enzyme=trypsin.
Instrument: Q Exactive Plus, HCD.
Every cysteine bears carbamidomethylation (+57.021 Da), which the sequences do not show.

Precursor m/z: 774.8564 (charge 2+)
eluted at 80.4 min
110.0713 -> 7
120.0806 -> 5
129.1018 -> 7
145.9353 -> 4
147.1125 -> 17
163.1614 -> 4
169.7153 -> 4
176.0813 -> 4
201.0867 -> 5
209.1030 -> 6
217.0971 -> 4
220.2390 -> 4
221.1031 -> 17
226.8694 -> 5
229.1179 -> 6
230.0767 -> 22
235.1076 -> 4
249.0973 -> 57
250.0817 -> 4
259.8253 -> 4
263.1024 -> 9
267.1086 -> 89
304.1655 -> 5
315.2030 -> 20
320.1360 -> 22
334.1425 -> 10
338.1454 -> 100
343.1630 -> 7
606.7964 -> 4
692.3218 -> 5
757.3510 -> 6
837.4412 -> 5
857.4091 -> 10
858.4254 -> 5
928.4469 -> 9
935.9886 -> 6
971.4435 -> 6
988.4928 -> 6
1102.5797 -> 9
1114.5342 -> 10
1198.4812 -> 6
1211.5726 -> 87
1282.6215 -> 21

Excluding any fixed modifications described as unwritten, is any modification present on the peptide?
No, none to report.

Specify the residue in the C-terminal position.
K (lysine).

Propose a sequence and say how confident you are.
1. EHAPWALDDYGFK (0.99)

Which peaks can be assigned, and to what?
y1 147.1125 | y7 857.4091 | y8 928.4469 | y9 1114.5342 | y10 1211.5726 | y11 1282.6215 | b2 267.1086 | b3 338.1454 | b6 692.3218 | y1-H2O 129.1018 | b2-H2O 249.0973 | b3-H2O 320.1360 | int. HA 209.1030 | int. LD 229.1179 | imm H 110.0713 | imm F 120.0806